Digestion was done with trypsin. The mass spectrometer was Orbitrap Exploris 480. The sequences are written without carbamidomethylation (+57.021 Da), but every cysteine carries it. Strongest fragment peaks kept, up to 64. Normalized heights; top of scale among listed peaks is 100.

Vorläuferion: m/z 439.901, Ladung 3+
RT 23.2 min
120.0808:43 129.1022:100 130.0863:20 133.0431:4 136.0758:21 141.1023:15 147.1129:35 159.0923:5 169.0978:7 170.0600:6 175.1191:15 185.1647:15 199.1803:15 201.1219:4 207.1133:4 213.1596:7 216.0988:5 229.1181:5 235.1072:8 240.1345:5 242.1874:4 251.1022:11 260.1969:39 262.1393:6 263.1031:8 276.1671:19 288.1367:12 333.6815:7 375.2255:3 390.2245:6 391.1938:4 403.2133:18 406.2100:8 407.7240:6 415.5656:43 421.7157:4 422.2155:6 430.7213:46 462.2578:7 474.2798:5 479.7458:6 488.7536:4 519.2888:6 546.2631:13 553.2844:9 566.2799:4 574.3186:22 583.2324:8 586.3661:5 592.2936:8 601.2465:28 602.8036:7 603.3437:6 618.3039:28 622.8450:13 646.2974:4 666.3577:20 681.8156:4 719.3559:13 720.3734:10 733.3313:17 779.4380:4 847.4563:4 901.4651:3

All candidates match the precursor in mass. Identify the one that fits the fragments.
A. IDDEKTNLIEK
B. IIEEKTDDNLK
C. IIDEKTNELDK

Answer C: IIDEKTNELDK. b and y ions matched: 3 for A, 4 for B and 10 for C.

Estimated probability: 0.99
Interpreted peaks:
147.1129 y1
262.1393 y2
375.2255 y3
618.3039 y5
719.3559 y6
847.4563 y7
488.7536 y8++
546.2631 y9++
602.8036 y10++
407.7240 b7++
129.1022 y1-H2O
130.0863 y1-NH3
479.7458 y8-H2O++
199.1803 a2
Likely also present: VLFKDTR, charge 2, m/z 439.76; its peaks: y1 175.1191, b2 213.1596, y2 276.1671, y3 391.1938, y4 519.2888, y5 666.3577, y6 779.4380